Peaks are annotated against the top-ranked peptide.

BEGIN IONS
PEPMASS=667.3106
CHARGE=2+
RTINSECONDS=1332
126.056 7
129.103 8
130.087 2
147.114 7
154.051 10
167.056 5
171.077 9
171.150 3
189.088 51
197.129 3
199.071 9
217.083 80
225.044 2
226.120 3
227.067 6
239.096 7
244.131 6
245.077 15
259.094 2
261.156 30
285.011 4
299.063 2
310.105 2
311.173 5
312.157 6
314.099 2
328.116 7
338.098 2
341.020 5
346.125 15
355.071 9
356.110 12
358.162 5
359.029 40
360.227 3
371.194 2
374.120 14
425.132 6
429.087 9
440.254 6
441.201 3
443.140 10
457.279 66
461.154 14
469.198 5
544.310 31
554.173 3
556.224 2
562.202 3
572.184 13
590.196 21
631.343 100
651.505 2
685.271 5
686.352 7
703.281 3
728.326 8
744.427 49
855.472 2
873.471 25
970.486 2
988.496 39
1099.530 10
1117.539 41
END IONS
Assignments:
147.114 → y(1)
261.156 → y(2)
360.227 → y(3)
457.279 → y(4)
544.310 → y(5)
631.343 → y(6)
744.427 → y(7)
873.471 → y(8)
988.496 → y(9)
1117.539 → y(10)
217.083 → b(2)
346.125 → b(3)
461.154 → b(4)
590.196 → b(5)
703.281 → b(6)
129.103 → y(1)-H2O
130.087 → y(1)-NH3
244.131 → y(2)-NH3
440.254 → y(4)-NH3
970.486 → y(9)-H2O
1099.530 → y(10)-H2O
199.071 → b(2)-H2O
328.116 → b(3)-H2O
443.140 → b(4)-H2O
572.184 → b(5)-H2O
685.271 → b(6)-H2O
189.088 → a(2)
562.202 → a(5)
197.129 → internal PV
227.067 → internal ED-H2O
245.077 → internal ED
259.094 → internal Q(deam)E
311.173 → internal PVN
356.110 → internal Q(deam)ED-H2O
358.162 → internal DEI
371.194 → internal SSPV
374.120 → internal Q(deam)ED
First choice: SQ(deam)EDEISSPVNK
Confidence: 99%
Other possibilities: none
Chemical formula: C54H88N14O25; Calculated mass: 1332.6045 Da; Mass error: +1.6 ppm

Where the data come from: Taxon: Homo sapiens. The peptides come from proteins digested with trypsin. Fragmentation technique: HCD.